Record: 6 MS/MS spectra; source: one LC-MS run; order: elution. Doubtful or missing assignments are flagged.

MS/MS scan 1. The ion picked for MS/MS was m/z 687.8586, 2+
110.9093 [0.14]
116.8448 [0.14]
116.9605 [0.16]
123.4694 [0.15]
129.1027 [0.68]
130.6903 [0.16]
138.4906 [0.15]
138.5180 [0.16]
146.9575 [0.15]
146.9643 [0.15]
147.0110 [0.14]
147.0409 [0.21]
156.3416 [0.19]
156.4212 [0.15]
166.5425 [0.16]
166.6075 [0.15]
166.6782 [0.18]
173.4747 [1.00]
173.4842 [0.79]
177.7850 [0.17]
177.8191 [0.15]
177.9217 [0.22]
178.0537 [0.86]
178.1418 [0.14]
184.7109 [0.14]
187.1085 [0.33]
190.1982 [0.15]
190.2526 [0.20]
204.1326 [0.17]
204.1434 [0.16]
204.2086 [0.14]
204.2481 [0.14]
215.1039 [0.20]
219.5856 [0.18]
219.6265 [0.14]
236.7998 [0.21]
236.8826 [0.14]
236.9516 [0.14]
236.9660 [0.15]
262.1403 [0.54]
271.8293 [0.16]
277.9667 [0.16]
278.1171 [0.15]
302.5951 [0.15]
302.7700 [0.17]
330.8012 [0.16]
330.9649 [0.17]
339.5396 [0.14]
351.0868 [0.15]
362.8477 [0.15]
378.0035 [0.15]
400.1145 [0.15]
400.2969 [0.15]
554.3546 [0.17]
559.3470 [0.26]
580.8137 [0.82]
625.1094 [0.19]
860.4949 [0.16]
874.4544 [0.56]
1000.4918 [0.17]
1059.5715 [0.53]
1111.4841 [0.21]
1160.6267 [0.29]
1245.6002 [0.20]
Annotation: 129.1027 y1-H2O; 187.1085 a2; 215.1039 b2; 262.1403 y2; 559.3470 y5; 580.8137 y11^2; 874.4544 y8; 1000.4918 b10; 1059.5715 y10; 1160.6267 y11
Assignment: DVTGKDAEIALDK [very high, 99%]

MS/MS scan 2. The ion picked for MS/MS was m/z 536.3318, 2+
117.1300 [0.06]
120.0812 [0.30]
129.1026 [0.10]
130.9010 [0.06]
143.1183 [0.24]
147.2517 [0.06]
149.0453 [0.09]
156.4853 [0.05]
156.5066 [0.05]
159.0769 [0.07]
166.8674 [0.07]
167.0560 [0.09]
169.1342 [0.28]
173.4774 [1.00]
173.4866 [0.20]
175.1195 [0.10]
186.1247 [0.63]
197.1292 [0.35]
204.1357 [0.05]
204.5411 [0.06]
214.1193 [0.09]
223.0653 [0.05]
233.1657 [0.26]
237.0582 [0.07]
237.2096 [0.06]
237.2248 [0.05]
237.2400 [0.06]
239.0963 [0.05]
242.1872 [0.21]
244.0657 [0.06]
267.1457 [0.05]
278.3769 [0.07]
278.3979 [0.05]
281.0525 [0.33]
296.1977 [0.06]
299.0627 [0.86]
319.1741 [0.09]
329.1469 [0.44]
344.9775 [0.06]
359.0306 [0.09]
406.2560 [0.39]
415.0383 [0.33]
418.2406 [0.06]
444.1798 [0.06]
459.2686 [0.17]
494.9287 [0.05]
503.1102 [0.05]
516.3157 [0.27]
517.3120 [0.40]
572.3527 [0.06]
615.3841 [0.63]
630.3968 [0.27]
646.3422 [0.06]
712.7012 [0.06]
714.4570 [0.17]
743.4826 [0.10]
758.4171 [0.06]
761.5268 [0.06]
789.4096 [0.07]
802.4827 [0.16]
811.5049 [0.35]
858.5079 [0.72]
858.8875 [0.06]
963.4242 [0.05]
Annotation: 120.0812 immonium F; 129.1026 y1-H2O; 233.1657 a2; 296.1977 PVV internal; 406.2560 y8^2; 516.3157 y5; 615.3841 y6; 714.4570 y7; 811.5049 y8
Assignment: FLPVVVAQAK [high, 90%]

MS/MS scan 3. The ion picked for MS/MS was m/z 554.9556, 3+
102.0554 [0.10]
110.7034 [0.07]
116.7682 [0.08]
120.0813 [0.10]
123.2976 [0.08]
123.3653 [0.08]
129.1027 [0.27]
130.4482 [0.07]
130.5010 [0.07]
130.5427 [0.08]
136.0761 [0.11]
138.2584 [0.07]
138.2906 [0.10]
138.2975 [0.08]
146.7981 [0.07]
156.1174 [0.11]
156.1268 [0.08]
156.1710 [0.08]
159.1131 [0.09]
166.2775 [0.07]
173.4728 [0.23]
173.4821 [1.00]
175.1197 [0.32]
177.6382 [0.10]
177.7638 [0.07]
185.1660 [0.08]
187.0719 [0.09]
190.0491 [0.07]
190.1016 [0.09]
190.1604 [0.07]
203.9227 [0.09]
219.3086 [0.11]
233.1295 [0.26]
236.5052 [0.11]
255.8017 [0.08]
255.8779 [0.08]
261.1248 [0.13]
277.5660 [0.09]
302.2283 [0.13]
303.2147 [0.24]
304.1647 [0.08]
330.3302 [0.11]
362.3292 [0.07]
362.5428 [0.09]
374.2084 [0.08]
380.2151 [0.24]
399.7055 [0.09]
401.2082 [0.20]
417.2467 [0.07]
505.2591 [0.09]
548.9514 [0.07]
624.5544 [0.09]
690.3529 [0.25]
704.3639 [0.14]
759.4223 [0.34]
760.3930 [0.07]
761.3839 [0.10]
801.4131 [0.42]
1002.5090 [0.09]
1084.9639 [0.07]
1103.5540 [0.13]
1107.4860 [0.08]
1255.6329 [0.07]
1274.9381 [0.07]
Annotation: 102.0554 immonium E; 136.0761 immonium Y; 159.1131 a2; 175.1197 y1; 303.2147 y2; 374.2084 PYL internal; 380.2151 y6^2; 548.9514 precursor-H2O^3; 690.3529 y11^2; 759.4223 y6; 1002.5090 y8; 1103.5540 y9
Assignment: VSPYLTNEPLMDKR [high, 90%]

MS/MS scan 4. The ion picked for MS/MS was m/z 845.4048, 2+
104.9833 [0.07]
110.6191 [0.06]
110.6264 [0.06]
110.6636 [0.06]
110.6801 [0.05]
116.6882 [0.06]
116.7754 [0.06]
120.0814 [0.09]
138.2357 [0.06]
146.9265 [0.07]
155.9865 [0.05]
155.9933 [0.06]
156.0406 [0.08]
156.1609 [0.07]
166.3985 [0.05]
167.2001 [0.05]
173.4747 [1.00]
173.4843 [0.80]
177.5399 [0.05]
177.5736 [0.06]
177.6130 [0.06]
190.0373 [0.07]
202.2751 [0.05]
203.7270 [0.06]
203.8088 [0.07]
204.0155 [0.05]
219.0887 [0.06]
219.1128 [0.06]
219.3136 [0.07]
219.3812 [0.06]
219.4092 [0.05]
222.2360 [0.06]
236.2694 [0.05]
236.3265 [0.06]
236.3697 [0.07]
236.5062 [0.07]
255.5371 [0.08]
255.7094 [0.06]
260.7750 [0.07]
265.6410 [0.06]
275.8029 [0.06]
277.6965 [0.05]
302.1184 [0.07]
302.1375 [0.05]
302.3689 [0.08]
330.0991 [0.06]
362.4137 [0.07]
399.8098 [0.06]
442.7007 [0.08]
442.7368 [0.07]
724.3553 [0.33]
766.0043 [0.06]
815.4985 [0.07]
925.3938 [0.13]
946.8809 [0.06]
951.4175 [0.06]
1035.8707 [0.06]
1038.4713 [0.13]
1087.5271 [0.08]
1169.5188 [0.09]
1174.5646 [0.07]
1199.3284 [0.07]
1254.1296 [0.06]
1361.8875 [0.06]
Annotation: 120.0814 immonium F; 724.3553 y6; 1087.5271 y9; 1174.5646 y10
Assignment: FPDGVSYSIPYDTTK [low, 60%]

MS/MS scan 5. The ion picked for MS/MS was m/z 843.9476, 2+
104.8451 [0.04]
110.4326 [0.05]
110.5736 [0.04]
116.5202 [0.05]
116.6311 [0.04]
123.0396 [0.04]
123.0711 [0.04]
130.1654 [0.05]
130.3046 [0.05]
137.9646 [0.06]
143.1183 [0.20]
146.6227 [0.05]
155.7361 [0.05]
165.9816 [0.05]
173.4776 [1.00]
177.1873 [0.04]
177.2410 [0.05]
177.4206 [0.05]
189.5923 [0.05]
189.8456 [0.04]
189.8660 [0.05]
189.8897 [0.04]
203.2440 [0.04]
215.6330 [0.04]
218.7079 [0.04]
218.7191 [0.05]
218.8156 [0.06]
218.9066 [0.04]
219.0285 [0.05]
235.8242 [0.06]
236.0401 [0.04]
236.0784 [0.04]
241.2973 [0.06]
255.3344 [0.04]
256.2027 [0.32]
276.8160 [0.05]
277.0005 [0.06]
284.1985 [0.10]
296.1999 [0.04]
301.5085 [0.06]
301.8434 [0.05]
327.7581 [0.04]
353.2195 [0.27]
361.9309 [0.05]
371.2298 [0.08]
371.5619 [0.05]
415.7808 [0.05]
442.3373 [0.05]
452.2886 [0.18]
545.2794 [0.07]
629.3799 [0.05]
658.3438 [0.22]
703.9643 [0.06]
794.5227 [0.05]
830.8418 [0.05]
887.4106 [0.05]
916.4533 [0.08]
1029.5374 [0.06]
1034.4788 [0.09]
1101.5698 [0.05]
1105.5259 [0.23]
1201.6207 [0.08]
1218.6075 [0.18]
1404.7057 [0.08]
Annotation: 629.3799 y6; 916.4533 y9; 1029.5374 y10; 1201.6207 y12
Assignment: ILC(cam)VTALGDDLAAAQR [high, 90%]

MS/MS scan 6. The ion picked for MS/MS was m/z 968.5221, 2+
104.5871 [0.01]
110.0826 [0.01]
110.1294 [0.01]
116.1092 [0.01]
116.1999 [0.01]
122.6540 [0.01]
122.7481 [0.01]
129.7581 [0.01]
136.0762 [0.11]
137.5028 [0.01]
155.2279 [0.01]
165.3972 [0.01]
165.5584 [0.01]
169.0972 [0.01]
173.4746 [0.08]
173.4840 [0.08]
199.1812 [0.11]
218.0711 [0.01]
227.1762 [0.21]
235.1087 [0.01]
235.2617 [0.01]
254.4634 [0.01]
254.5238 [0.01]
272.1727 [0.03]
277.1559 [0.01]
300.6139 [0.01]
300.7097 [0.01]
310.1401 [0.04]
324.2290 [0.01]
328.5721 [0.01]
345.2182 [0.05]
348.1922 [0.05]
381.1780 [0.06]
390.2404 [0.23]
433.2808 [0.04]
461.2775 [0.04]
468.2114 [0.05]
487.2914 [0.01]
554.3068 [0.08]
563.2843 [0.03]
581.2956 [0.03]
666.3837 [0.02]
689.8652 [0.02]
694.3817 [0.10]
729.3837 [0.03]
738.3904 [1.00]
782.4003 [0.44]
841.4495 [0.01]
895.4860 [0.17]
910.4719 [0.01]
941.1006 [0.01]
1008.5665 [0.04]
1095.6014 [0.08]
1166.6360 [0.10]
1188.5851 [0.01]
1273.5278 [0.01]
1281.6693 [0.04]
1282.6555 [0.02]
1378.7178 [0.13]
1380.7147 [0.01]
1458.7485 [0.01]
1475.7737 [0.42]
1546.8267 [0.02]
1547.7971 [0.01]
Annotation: 136.0762 immonium Y; 169.0972 AP internal; 199.1812 a2; 227.1762 b2; 235.1087 YA internal; 272.1727 y2; 277.1559 LY internal; 310.1401 PPD internal; 324.2290 ILP internal; 348.1922 LYA internal; 381.1780 APPD internal; 390.2404 b3; 433.2808 a4; 461.2775 b4; 468.2114 PPDAS internal; 554.3068 y5; 581.2956 PPDASI internal; 689.8652 y13^2; 729.3837 y14-H2O^2; 738.3904 y14^2; 782.4003 y7; 841.4495 b8; 895.4860 y8; 910.4719 b9-H2O; 1008.5665 y9; 1095.6014 y10; 1166.6360 y11; 1281.6693 y12; 1378.7178 y13; 1458.7485 y14-NH3; 1475.7737 y14
Assignment: LLYAPPDASILPMPNAPR [very high, 99%]

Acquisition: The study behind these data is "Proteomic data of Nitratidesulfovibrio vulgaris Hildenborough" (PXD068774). Material from Nitratidesulfovibrio vulgaris str. Hildenborough was analysed. Conditions of this sample: strain: Hildenborough DSM 644; material: whole cell pellet; treatment: no sulfamethoxazole; dose: 0 µM; medium: hydrogen, acetate, sulfate; time: day 31, late stationary phase; extract: tryptic digest of crude extract. Protein digestion was performed with trypsin. The instrument was Orbitrap Fusion, and the fragmentation method was HCD.